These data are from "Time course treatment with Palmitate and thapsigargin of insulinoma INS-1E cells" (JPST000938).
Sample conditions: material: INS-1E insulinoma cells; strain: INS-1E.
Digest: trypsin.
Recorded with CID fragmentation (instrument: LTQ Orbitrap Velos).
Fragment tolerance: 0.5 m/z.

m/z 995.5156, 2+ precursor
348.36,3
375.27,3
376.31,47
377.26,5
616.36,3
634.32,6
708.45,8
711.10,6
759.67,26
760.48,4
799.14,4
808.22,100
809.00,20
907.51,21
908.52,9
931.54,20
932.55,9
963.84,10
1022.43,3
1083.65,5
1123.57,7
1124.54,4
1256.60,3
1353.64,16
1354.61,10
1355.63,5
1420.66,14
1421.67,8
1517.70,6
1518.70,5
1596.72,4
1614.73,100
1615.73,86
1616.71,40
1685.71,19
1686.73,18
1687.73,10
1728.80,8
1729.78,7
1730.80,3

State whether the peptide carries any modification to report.
Affirmative: an iTRAQ 8-plex tag on the N-terminus and carbamidomethylation on C9.

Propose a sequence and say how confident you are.
[+304.2054]-APPPSLTDC[+57.0215]IGTVDSR, near certain

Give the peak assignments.
348.36 a1
376.31 b1
616.36 y6-H2O
634.32 y6
711.10 y13++
759.67 y14++
808.22 y15++
907.51 y8
908.52 y8 13C
1022.43 y9
1083.65 b8
1123.57 y10
1124.54 y10 13C
1420.66 y13
1421.67 y13 13C
1517.70 y14
1518.70 y14 13C
1596.72 y15-H2O
1614.73 y15
1615.73 y15 13C
1728.80 b14
1729.78 b14 13C